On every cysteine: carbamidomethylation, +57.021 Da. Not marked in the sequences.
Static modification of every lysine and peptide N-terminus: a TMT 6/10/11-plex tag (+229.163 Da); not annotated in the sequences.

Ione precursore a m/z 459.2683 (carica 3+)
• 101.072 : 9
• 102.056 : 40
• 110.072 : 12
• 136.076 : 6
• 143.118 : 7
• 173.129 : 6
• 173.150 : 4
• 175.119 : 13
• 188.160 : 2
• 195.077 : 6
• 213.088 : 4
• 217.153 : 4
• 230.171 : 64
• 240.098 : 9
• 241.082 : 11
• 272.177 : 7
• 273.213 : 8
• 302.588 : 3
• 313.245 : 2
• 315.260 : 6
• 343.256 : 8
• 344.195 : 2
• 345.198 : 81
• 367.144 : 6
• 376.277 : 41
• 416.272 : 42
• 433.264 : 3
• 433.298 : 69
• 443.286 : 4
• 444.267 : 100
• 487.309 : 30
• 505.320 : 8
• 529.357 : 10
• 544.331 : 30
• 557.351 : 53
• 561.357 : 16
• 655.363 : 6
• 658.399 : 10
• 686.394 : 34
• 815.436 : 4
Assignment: DVIEEQGK, 99%
Monoisotopic mass: 1374.7760 Da
Precursor mass error: +5.1 ppm
Backbone bonds with an ion: 7 of 7
Species: Mus musculus
Precursor neutral mass: 1374.783 Da
Fragment matches: 376.277 = y1, 433.298 = y2, 217.153 = y2++, 561.357 = y3, 345.198 = b1, 444.267 = b2, 557.351 = b3, 686.394 = b4, 815.436 = b5, 544.331 = y3-NH3, 416.272 = a2, 529.357 = a3, 658.399 = a4, 101.072 = immonium Q, 102.056 = immonium E, 230.171 = cleaved tag

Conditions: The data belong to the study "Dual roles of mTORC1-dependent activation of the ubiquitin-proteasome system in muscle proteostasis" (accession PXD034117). The sample analysed here came from Mus musculus. Digestion: trypsin. Measurements were performed with Q Exactive HF as the instrument.